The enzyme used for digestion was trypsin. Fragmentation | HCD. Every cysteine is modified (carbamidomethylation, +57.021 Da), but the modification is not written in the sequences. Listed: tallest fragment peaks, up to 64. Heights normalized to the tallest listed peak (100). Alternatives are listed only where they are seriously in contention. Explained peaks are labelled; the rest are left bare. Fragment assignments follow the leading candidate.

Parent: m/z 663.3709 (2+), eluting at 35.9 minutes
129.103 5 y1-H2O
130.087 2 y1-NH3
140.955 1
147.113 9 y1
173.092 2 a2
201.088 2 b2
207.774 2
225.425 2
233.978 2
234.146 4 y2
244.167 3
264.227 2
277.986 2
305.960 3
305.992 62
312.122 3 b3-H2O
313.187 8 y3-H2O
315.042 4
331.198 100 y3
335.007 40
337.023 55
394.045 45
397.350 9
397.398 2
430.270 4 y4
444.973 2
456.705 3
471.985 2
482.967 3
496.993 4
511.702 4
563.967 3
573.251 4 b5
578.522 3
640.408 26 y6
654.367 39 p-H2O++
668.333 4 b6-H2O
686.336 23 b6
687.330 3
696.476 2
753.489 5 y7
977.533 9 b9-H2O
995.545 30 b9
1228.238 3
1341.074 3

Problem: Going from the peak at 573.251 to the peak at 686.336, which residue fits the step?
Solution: Subtraction gives 113.085, which matches the residue mass of leucine or isoleucine (L/I) (113.084).

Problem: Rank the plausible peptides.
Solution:
#1 EAEDKIPLVPSK (confidence 99%)